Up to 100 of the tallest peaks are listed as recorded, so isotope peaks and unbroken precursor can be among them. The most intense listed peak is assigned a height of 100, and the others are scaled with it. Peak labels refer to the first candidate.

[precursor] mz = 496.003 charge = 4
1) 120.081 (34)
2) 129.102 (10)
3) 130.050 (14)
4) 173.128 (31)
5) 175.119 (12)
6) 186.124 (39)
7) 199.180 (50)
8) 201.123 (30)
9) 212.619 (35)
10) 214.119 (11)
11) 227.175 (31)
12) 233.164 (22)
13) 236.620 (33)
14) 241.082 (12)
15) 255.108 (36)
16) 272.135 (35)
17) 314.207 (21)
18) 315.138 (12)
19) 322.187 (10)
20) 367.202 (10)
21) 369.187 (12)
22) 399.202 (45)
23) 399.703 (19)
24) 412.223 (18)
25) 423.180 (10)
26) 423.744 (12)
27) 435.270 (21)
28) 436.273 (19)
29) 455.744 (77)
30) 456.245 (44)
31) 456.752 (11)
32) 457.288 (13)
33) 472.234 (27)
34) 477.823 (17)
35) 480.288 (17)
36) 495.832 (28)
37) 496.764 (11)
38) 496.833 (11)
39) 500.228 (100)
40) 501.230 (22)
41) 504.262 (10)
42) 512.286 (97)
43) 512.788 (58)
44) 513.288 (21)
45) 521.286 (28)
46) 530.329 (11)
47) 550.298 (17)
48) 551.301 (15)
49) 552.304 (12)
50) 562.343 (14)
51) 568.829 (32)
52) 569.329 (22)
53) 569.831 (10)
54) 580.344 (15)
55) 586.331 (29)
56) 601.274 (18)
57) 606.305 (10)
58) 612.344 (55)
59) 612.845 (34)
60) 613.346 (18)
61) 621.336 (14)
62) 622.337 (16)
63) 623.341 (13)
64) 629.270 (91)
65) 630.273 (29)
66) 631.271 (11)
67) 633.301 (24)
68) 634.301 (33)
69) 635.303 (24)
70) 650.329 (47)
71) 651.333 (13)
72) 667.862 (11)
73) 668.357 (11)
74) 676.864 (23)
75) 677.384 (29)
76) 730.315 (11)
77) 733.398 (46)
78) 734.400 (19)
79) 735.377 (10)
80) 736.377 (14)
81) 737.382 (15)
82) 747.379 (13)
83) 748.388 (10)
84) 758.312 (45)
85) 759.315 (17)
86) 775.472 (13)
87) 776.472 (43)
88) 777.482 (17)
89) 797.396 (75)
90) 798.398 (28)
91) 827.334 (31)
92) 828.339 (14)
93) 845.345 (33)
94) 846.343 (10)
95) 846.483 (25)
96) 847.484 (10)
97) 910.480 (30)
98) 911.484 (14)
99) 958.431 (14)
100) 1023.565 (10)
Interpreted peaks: y(4) at 521.286, y(5) +E at 650.329, y(6) +F at 797.396, y(6)++ at 399.202, y(7) +L at 910.480, y(7)++ at 455.744, y(8) +L at 1023.565, y(8)++ at 512.286, y(9)++ +L at 568.829, y(10)++ +S at 612.344, y(11)++ +E at 676.864, b(2) +DR at 272.135, b(3) +P at 369.187, b(4) +M at 500.228, b(5) +E at 629.270, b(5)++ at 315.138, b(6) +E at 758.312, b(7) +S at 845.345, b(7)++ at 423.180, b(8) +L at 958.431, y(1)-H2O at 129.102, y(4)-CH4SO at 457.288, y(4)-NH3 at 504.262, y(5)-CH4SO at 586.331, y(5)-NH3 at 633.301, y(6)-CH4SO at 733.398, y(6)-CH4SO++ at 367.202, y(7)-CH4SO at 846.483, y(7)-CH4SO++ at 423.744, y(8)-CH4SO++ at 480.288, y(10)-CH4SO++ at 580.344, y(11)-H2O++ at 667.862, y(11)-NH3++ at 668.357, b(2)-NH3 at 255.108, b(7)-H2O at 827.334, a(4) at 472.234, a(5) at 601.274, a(6) at 730.315, internal SL-CO at 173.128, internal LL-CO at 199.180, internal SL at 201.123, internal LL at 227.175, internal SLL at 314.207, imm(F) at 120.081, y(6)++ M+1 at 399.703, y(7)++ M+1 at 456.245, b(4) M+1 at 501.230, y(8)++ M+1 at 512.788, y(8)++ M+2 at 513.288, y(9)++ M+1 at 569.329, y(9)++ M+2 at 569.831, y(10)++ M+1 at 612.845, y(10)++ M+2 at 613.346, b(5) M+1 at 630.273, b(5) M+2 at 631.271, y(5) M+1 at 651.333, y(6)-CH4SO M+1 at 734.400, b(6) M+1 at 759.315, y(6) M+1 at 798.398, b(7)-H2O M+1 at 828.339, b(7) M+1 at 846.343, y(7)-CH4SO M+1 at 847.484, y(7) M+1 at 911.484
Putative IDs:
* DRPMEESLLLFEAM[Oxidation]RK (confident)
Modified residues: oxidation on M14 | Molecular formula: C85H141N23O27S2 | Calculated mass: 1979.9809 Da | Explained intensity: 73%

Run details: Sampled organism(s): Homo sapiens. Digestion of the proteins employed trypsin. Which fragmentation method? HCD.